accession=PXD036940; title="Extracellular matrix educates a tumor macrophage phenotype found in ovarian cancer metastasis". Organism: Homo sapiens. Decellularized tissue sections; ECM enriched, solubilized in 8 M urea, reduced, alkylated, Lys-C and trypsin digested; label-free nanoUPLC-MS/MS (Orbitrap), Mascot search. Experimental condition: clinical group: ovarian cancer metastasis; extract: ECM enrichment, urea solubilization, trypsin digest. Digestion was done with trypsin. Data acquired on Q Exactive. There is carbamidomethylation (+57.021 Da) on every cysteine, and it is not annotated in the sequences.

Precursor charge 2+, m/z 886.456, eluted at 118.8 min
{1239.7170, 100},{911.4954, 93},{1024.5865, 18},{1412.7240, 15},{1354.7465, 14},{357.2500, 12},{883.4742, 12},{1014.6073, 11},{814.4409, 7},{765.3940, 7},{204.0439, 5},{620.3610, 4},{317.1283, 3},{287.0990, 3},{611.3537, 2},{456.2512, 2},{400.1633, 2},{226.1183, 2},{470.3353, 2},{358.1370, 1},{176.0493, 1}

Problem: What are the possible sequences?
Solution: [+43.0058]-CITDPQTGLCLLPLK
ID confidence: fairly high

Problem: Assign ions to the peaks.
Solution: a1 176.0493; b1 204.0439; PQ internal 226.1183; b2 317.1283; y3 357.2500; b3-H2O 400.1633; y4 470.3353; y11-H2O²⁺ 611.3537; y11²⁺ 620.3610; y9 1014.6073; y11 1239.7170; y12 1354.7465

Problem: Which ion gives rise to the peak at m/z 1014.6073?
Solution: m/z 1014.6073 corresponds to y9, i.e. the last 9 residues (TGLCLLPLK), charge 1+.

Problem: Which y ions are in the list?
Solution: y3, y4, y9, y11 and y12.